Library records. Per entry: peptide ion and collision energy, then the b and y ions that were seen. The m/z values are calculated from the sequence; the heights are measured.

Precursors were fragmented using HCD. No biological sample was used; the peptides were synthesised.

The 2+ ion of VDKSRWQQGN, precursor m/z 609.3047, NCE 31
#1 133.0608/21 "y1"
#2 190.0822/16 "y2"
#3 215.1026/21 "b2"
#4 318.1408/21 "y3"
#5 450.7379/11 "b7++"
#6 502.2570/100 "y8++"
#7 514.7672/37 "b8++"
#8 543.2780/32 "b9++"
#9 559.7705/63 "y9++"
#10 586.3307/16 "b5"
#11 772.4100/16 "b6"
#12 788.3798/11 "y6"
#13 875.4119/53 "y7"
#14 900.4686/63 "b7"
#15 1003.5068/21 "y8"
#16 1028.5272/11 "b8"
#17 1085.5487/5 "b9"
#18 1118.5337/11 "y9"

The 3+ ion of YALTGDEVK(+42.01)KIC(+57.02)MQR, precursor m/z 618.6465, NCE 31
#1 175.1190/7 "y1"
#2 235.1077/50 "b2"
#3 418.2175/5 "y6++"
#4 503.2702/5 "y7++"
#5 594.2487/28 "y4"
#6 617.3257/16 "y9++"
#7 703.3500/54 "y11++"
#8 707.3327/26 "y5"
#9 753.8738/100 "y12++"
#10 810.4158/69 "y13++"
#11 835.4277/28 "y6"
#12 845.9344/27 "y14++"
#13 1005.5332/27 "y7"
#14 1104.6017/6 "y8"

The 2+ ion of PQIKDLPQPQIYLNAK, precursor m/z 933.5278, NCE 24
#1 218.1499/4 "y2"
#2 226.1186/26 "b2"
#3 332.1928/10 "y3"
#4 339.2027/21 "b3"
#5 445.2769/9 "y4"
#6 467.2976/11 "b4"
#7 573.3193/2 "b10++"
#8 582.3246/25 "b5"
#9 608.3402/17 "y5"
#10 629.8613/2 "b11++"
#11 695.4086/74 "b6"
#12 711.3930/3 "b12++"
#13 721.4243/5 "y6"
#14 764.4301/9 "y13++"
#15 767.9351/3 "b13++"
#16 792.4614/3 "b7"
#17 820.9722/29 "y14++"
#18 824.9565/12 "b14++"
#19 860.4750/14 "b15++"
#20 885.0015/5 "y15++"
#21 920.5200/32 "b8"
#22 946.5356/39 "y8"
#23 1074.5942/3 "y9"
#24 1145.6313/5 "b10"
#25 1171.6470/100 "y10"
#26 1258.7155/14 "b11"
#27 1284.7311/22 "y11"
#28 1399.7579/25 "y12"
#29 1421.7787/8 "b12"
#30 1527.8529/19 "y13"
#31 1534.8628/8 "b13"
#32 1640.9370/9 "y14"

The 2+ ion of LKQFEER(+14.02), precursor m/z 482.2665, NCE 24
#1 189.1346/4 "y1"
#2 242.1863/34 "b2"
#3 318.1772/10 "y2"
#4 361.6770/3 "y5++"
#5 370.2449/14 "b3"
#6 425.7245/42 "y6++"
#7 447.2198/6 "y3"
#8 517.3133/2 "b4"
#9 594.2882/31 "y4"
#10 646.3559/3 "b5"
#11 722.3468/100 "y5"
#12 775.3985/1 "b6"
#13 850.4418/2 "y6"

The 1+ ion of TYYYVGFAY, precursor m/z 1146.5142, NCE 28
#1 182.0812/2 "y1"
#2 253.1183/9 "y2"
#3 265.1183/41 "b2"
#4 400.1867/5 "y3"
#5 428.1816/100 "b3"
#6 457.2082/4 "y4"
#7 556.2766/16 "y5"
#8 591.2449/39 "b4"
#9 690.3134/13 "b5"
#10 719.3399/12 "y6"
#11 747.3348/9 "b6"
#12 882.4033/2 "y7"
#13 894.4033/8 "b7"
#14 965.4404/5 "b8"

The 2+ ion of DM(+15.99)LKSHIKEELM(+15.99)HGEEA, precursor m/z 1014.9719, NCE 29
#1 263.0696/56 "b2"
#2 376.1537/25 "b3"
#3 542.2205/87 "y5"
#4 591.2807/12 "b5"
#5 689.2559/26 "y6"
#6 728.3396/24 "b6"
#7 763.3512/13 "y13++"
#8 802.3400/20 "y7"
#9 812.8947/58 "b13++"
#10 827.3987/34 "y14++"
#11 841.4236/54 "b7"
#12 883.9407/26 "y15++"
#13 905.9268/54 "b15++"
#14 957.4584/51 "y16++"
#15 969.5186/14 "b8"
#16 970.4481/100 "b16++"
#17 1060.4252/11 "y9"
#18 1188.5201/29 "y10"
#19 1227.6038/14 "b10"
#20 1301.6042/15 "y11"
#21 1525.6952/12 "y13"

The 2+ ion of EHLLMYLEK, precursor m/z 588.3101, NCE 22
#1 267.1088/74 "b2"
#2 276.1554/10 "y2"
#3 380.1928/40 "b3"
#4 389.2395/6 "y3"
#5 493.2769/11 "b4"
#6 523.7888/35 "y8++"
#7 552.3028/27 "y4"
#8 624.3174/4 "b5"
#9 683.3433/45 "y5"
#10 787.3807/9 "b6"
#11 796.4274/68 "y6"
#12 900.4648/8 "b7"
#13 909.5114/100 "y7"
#14 1029.5073/9 "b8"

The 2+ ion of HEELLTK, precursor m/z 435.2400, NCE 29
#1 147.1128/100 "y1"
#2 248.1605/69 "y2"
#3 267.1088/59 "b2"
#4 361.2445/12 "y3"
#5 362.1872/13 "b6++"
#6 396.1514/44 "b3"
#7 474.3286/9 "y4"
#8 509.2354/91 "b4"
#9 603.3712/18 "y5"
#10 622.3195/66 "b5"
#11 723.3672/17 "b6"
#12 732.4138/36 "y6"

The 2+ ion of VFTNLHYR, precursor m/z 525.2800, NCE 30
#1 175.1190/10 "y1"
#2 247.1441/21 "b2"
#3 338.1823/13 "y2"
#4 348.1918/3 "b3"
#5 351.6877/6 "y5++"
#6 402.2116/27 "y6++"
#7 462.2347/2 "b4"
#8 475.2412/26 "y3"
#9 475.7458/32 "y7++"
#10 575.3188/2 "b5"
#11 588.3253/16 "y4"
#12 702.3682/28 "y5"
#13 712.3777/1 "b6"
#14 803.4158/100 "y6"
#15 950.4843/23 "y7"

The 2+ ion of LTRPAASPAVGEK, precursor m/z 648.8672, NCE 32
#1 147.1128/58 "y1"
#2 215.1390/6 "b2"
#3 276.1554/19 "y2"
#4 333.1768/100 "y3"
#5 349.2032/4 "b7++"
#6 371.2401/42 "b3"
#7 397.7296/14 "b8++"
#8 432.2453/35 "y4"
#9 433.2481/26 "b9++"
#10 463.7507/5 "y10++"
#11 482.7823/7 "b10++"
#12 503.2824/4 "y5"
#13 511.2931/10 "b11++"
#14 539.3300/4 "b5"
#15 541.8013/5 "y11++"
#16 575.8144/4 "b12++"
#17 592.3251/4 "y12++"
#18 600.3351/24 "y6"
#19 610.3671/12 "b6"
#20 687.3672/9 "y7"
#21 697.3992/39 "b7"
#22 758.4043/5 "y8"
#23 794.4519/1 "b8"
#24 829.4414/2 "y9"
#25 865.4890/83 "b9"
#26 926.4942/46 "y10"
#27 964.5574/57 "b10"
#28 1021.5789/38 "b11"
#29 1082.5953/1 "y11"
#30 1150.6215/48 "b12"

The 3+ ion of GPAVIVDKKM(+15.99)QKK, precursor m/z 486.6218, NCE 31
#1 147.1128/13 "y1"
#2 155.0815/37 "b2"
#3 226.1186/38 "b3"
#4 275.2078/3 "y2"
#5 325.1870/12 "b4"
#6 339.7020/1 "y5++"
#7 403.2664/1 "y3"
#8 403.7495/20 "y6++"
#9 438.2711/4 "b5"
#10 461.2629/9 "y7++"
#11 510.7971/29 "y8++"
#12 550.3018/5 "y4"
#13 567.3392/87 "y9++"
#14 616.8734/57 "y10++"
#15 652.3920/100 "y11++"
#16 678.3967/4 "y5"
#17 806.4917/3 "y6"
#18 921.5186/8 "y7"
#19 1020.5870/5 "y8"
#20 1133.6711/2 "y9"